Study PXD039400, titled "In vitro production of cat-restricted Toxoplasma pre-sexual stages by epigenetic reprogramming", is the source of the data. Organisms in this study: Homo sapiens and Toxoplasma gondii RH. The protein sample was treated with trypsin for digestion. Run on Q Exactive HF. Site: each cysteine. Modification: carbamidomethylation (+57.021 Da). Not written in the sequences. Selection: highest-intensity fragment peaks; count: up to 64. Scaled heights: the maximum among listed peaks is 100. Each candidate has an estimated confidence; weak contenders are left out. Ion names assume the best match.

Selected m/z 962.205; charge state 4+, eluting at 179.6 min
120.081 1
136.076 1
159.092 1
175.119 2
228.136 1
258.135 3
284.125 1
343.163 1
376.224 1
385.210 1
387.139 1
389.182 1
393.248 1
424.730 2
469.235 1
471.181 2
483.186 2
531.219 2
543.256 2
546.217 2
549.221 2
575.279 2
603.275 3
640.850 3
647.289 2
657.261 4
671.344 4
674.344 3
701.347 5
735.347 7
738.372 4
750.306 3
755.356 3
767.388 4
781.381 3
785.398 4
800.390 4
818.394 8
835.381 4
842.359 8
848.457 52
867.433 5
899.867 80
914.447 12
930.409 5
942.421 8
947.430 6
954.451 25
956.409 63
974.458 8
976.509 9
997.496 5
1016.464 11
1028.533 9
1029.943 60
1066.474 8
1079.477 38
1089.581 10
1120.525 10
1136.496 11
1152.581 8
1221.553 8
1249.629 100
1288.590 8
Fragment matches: 120.081 = imm(F), 136.076 = imm(Y), 228.136 = VQ internal, 284.125 = PGE internal, 343.163 = VQD internal, 376.224 = y3-NH3, 385.210 = GVDL internal, 393.248 = y3, 424.730 = y8²⁺, 603.275 = PGETAF internal, 842.359 = b16²⁺, 848.457 = y8, 899.867 = b17²⁺, 956.409 = b18²⁺, 976.509 = y9, 1029.943 = b19²⁺, 1079.477 = b20²⁺
Candidate peptides:
* AMYAAHGHYHEGDSGVDLFVVQDQEIQPGETAFVK 90%
Modifications: none; Elemental formula: C171H249N45O55S; Theoretical neutral mass: 3844.7791 Da; Intensity explained: 49%; Bonds covered: 8 of 34; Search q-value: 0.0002; From protein: Deoxyuridine 5'-triphosphate nucleotidohydrolase (BN1205_022400, B6KK00); Protein's organism: Toxoplasma gondii; Stretches of unproven order: A1-V16, V21-I26, P28-A32, F33-K35